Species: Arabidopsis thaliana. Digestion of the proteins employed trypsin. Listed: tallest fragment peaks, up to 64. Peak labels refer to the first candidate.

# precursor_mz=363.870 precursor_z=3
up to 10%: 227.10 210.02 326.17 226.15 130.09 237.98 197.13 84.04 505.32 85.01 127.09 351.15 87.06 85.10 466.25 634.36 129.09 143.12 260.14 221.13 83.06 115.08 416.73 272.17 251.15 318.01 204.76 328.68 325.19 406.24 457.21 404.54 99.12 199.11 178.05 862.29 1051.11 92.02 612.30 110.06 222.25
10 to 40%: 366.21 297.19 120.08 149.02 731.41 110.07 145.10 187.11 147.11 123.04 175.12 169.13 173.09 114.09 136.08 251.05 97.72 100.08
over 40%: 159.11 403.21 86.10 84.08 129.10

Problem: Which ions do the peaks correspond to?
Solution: 147.11 is y(1), 406.24 is y(3), 505.32 is y(4), 634.36 is y(5), 731.41 is y(6), 366.21 is y(6) 2+, 416.73 is y(7) 2+, 187.11 is b(2), 129.10 is y(1)-H2O, 130.09 is y(1)-NH3, 159.11 is a(2), 326.17 is internal-PEV, 457.21 is internal-PEVM, 84.04 is imm. E-H2O, 84.08 is imm. K-NH3

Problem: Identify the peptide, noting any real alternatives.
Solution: SVATPEVMKK [99%]

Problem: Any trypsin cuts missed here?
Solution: 1 in total, after K9.

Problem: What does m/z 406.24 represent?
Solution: Ion: y(3). m/z: 406.24. Corresponds to the last 3 residues (MKK), charge 1+.